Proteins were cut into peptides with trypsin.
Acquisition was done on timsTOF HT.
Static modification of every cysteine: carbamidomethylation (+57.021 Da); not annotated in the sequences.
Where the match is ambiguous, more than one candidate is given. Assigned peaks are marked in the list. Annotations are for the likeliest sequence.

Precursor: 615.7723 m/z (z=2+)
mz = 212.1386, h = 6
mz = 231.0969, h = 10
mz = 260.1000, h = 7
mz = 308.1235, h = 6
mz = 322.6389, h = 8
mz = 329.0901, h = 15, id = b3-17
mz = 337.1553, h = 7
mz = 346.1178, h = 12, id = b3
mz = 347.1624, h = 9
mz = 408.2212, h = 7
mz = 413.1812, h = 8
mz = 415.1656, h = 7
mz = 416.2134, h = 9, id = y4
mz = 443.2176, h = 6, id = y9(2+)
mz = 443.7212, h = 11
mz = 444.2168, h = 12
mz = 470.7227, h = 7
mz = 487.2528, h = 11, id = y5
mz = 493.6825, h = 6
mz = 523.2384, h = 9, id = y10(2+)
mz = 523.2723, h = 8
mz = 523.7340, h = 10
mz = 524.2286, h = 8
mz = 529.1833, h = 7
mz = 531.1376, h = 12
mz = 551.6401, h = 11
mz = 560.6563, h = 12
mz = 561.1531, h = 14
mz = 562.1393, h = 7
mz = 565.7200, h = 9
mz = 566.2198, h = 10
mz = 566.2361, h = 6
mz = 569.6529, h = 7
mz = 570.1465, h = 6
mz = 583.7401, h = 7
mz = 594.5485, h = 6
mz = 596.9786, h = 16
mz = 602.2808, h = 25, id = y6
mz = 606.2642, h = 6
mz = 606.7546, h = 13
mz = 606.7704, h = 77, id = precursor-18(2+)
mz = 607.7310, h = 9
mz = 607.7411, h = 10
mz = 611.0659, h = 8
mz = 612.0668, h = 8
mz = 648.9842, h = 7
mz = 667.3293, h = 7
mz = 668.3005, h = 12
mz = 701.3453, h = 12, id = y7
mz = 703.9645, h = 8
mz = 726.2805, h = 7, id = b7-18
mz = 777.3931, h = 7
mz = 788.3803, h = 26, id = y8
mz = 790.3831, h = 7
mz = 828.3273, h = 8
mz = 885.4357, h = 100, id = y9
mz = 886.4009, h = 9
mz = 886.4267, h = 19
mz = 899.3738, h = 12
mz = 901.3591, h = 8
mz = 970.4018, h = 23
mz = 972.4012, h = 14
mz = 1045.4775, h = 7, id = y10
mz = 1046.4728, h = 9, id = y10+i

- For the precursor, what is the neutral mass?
  The neutral mass is 1229.530 Da, from (m/z − 1.00728) × 2.

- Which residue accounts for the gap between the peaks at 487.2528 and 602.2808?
  Gap 115.0280: aspartate (D), residue mass 115.0269.

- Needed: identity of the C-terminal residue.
  Lysine, i.e. K.

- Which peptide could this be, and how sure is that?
  1) QGCPSVDAGPDK - very strong

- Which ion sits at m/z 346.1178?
  Identity of m/z 346.1178: b3 - the first 3 residues (QGC), charge 1+.

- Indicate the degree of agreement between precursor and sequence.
  A theoretical m/z of 615.7746 puts the error at -3.7 ppm.